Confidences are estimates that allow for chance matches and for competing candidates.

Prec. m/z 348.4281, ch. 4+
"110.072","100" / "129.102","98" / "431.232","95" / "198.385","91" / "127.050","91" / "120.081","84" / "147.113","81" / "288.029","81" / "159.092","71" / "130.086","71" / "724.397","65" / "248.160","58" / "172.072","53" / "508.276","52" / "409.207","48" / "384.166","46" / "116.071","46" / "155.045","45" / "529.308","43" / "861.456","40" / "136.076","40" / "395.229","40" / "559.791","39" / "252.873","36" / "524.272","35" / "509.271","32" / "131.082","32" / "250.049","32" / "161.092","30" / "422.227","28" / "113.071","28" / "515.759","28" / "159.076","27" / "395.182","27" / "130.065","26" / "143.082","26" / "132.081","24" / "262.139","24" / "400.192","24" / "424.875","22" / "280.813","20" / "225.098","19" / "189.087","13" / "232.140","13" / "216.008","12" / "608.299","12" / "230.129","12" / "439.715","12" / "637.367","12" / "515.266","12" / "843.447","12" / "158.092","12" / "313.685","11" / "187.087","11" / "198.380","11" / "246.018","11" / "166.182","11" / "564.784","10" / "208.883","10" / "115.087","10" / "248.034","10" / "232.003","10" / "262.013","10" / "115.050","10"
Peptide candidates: {"TGNAWHSKNFTK": "almost certain"}
Modified residues: none | Chemical formula: C62H91N19O18 | Theoretical neutral mass: 1389.6789 Da | Mass error: +3.1 ppm | Order taken from the database: T1-G2
Peak annotations: 147.113 y(1) +K, 248.160 y(2) +T, 395.229 y(3) +F, 509.271 y(4) +N, 637.367 y(5) +K, 724.397 y(6) +S, 861.456 y(7) +H, 431.232 y(7) 2+, 524.272 y(8) 2+ +W, 559.791 y(9) 2+ +A, 159.076 b(2) +TG, 129.102 y(1)-H2O, 130.086 y(1)-NH3, 116.071 y(2)-NH3 2+, 843.447 y(7)-H2O, 422.227 y(7)-H2O 2+, 515.266 y(8)-H2O 2+, 515.759 y(8)-NH3 2+, 608.299 y(10)-NH3 2+, 131.082 a(2), 172.072 int(GN), 225.098 int(HS), 395.182 int(AWH), 110.072 imm. H, 120.081 imm. F, 159.092 imm. W

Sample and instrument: The origin of the sample is Homo sapiens. Experimental condition: strain: HEK293; material: cells; fraction: 01. Cleavage enzyme: trypsin. Fragmentation type: HCD.